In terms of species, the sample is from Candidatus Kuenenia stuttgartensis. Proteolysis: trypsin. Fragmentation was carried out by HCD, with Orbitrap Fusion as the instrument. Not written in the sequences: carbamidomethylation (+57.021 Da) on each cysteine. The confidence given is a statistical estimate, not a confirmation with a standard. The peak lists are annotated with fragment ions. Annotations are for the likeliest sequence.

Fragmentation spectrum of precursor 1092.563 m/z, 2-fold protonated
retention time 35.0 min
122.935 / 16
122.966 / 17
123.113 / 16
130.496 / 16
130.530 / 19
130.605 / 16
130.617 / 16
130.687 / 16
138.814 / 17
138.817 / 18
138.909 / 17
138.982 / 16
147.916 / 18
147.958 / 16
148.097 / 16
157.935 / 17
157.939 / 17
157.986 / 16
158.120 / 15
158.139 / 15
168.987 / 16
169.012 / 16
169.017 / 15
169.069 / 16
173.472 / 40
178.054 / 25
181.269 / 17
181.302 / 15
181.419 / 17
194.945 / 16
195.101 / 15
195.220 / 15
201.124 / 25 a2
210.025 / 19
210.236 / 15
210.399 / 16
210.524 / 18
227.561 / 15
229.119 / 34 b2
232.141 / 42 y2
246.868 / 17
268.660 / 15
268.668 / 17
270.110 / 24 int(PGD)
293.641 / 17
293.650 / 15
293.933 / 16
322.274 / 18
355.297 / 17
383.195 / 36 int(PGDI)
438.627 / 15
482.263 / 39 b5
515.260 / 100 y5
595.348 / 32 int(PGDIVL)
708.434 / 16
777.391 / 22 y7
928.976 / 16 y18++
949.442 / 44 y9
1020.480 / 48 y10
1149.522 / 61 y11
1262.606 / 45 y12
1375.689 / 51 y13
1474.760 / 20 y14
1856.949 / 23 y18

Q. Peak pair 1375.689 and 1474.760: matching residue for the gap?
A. Difference 99.071, in line with valine (V) (residue mass 99.068).

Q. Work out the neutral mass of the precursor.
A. The neutral mass is 2183.111 Da, from (m/z − 1.00728) × 2.

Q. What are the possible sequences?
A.
* DIVPGDIVLLEAGDYVPADGR, 0.90
* DIVPGIDVLLEAGDYVPADGR, 0.05
The order of two neighbouring residues is in doubt.

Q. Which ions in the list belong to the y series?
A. y2, y5, y7, y9, y10, y11, y12, y13, y14 and y18.

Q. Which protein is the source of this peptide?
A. Strongly similar to cation-transporting ATPase PacL (pacL, Q1Q4V6, Kuenenia stuttgartiensis), residues 134 to 154 (shared; other genes: 1).

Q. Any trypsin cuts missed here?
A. Zero.

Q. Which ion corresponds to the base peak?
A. For m/z 515.260, the assignment is y5: the last 5 residues (PADGR), charge 1+.